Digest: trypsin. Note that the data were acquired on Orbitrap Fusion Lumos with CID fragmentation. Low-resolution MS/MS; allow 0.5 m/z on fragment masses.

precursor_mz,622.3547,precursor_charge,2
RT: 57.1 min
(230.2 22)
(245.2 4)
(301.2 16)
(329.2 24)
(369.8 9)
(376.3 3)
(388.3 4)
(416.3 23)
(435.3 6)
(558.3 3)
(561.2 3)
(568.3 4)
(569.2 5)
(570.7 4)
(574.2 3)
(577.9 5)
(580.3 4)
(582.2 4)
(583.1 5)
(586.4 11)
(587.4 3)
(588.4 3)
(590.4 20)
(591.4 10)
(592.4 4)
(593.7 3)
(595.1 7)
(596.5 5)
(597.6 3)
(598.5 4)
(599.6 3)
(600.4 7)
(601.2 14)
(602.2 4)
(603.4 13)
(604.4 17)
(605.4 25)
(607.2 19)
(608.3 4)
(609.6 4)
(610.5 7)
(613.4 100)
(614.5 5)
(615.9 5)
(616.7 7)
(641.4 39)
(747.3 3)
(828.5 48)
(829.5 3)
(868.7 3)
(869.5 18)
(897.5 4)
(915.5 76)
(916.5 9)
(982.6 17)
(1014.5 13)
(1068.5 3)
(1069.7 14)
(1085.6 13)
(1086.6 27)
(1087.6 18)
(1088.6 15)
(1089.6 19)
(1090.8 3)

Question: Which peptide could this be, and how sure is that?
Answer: (+229.16)-VSPQPMISR - very strong, 99%

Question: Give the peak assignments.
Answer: 245.2 y2-NH3 | 301.2 a1 | 329.2 b1 | 388.3 a2 | 416.3 b2 | 603.4 y5 | 613.4 precursor-H2O²⁺ | 641.4 b4 | 828.5 y7 | 829.5 y7 M+1 | 869.5 b6 | 897.5 y8-H2O | 915.5 y8 | 916.5 y8 M+1 | 982.6 b7 | 1069.7 b8

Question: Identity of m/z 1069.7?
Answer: Assignment for m/z 1069.7: b8, i.e. the first 8 residues (VSPQPMIS), charge 1+.

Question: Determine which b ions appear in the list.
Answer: b1, b2, b4, b6, b7 and b8.

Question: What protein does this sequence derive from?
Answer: SLAIN motif-containing protein 2 (SLAIN2, Q9P270), residues 376 to 384.

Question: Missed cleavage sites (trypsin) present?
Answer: No missed sites.